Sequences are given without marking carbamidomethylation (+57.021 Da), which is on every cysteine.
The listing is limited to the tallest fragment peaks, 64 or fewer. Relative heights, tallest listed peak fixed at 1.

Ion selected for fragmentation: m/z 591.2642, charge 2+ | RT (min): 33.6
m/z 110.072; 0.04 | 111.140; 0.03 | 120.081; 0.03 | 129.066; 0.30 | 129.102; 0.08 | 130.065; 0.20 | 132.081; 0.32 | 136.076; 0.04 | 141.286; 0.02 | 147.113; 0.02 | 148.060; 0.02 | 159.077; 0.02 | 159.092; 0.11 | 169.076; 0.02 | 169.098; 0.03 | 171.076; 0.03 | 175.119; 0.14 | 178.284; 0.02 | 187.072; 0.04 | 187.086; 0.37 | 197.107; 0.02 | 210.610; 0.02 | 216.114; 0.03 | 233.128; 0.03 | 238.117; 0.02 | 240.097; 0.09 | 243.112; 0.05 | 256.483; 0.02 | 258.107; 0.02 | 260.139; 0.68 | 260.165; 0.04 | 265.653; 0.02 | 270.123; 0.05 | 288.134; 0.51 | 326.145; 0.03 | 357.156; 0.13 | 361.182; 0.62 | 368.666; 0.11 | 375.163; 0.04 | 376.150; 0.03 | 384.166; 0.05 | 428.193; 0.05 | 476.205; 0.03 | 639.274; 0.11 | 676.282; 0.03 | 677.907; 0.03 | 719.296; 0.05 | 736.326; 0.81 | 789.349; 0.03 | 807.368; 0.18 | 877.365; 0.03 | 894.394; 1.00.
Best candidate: TWSAPYDGER (0.99)
Elemental formula: C52H72N14O18 | Calculated monoisotopic mass: 1180.5149 Da | Bond coverage: 7 of 9 | Source protein: FHF complex subunit HOOK-interacting protein 1B (FHIP1B, Q8N612) | Organism: Homo sapiens | Precursor neutral mass: 1180.514 Da | Residues whose order the peaks leave open: T1-W2, G8-E9
Peak identities: y8 = 894.394; y6 = 736.326; a2 = 260.139; y3 = 361.182; b2 = 288.134; y7 = 807.368; y1 = 175.119; b3-H2O = 357.156; imm W = 159.092; y6++ = 368.666; y5 = 639.274; b4-H2O = 428.193; y6-NH3 = 719.296; b2-H2O = 270.123; imm Y = 136.076; int GE = 187.072; b3 = 375.163; int PYD = 376.150; y8-NH3 = 877.365; y4 = 476.205; y7-H2O = 789.349; int AP = 169.098; int SA = 159.077

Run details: The biological material was derived from Homo sapiens. Peptides were generated by digestion with trypsin. Peptide fragmentation: HCD.